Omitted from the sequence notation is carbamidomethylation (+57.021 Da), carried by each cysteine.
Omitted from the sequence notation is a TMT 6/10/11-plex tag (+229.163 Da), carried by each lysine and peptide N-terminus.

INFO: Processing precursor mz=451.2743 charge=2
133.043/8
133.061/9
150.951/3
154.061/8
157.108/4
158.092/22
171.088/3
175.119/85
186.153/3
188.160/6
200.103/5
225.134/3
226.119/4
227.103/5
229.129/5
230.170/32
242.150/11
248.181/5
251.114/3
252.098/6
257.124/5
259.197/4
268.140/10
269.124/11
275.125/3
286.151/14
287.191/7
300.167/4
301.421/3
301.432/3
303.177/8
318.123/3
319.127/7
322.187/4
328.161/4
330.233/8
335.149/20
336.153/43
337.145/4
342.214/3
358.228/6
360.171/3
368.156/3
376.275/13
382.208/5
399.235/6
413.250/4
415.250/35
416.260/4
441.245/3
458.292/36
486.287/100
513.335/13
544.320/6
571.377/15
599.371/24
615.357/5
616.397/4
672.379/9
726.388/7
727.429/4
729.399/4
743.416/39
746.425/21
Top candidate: GAGALQR (near certain, 99%)
Mods: only the fixed ones
Calculated mass: 900.5344 Da
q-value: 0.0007
Species: Mus musculus
Measured neutral mass: 900.534 Da
Residues whose order the peaks leave open: none
What each peak is: [(157.108, "y1-H2O"), (158.092, "y1-NH3"), (175.119, "y1"), (200.103, "internal AGA"), (230.170, "intact tag"), (242.150, "internal LQ"), (259.197, "a1"), (286.151, "y2-NH3"), (287.191, "b1"), (303.177, "y2"), (330.233, "a2"), (358.228, "b2"), (399.235, "y3-NH3"), (415.250, "b3"), (416.260, "y3"), (458.292, "a4"), (486.287, "b4"), (544.320, "y5"), (571.377, "a5"), (599.371, "b5"), (615.357, "y6"), (727.429, "b6")]

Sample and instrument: Sample species: Mus musculus. Hippocampus extracted with RIPA; insoluble pellet in 8 M urea/2% SDS, in-gel digestion, TMT labeling, basic pH RP-HPLC into 80 fractions, 2.5 h C18 nanoLC gradient, Q Exactive HF data-dependent MS/MS. Conditions of this sample: run type: fraction series; material: hippocampus; time: 12 months of age; extract: RIPA-insoluble fraction (8 M urea, 2% SDS); tmt mix: wild type and N40K transgenic; fraction: 34. Proteolytic enzyme: trypsin. Instrument used: Q Exactive HF. Fragmentation used: HCD.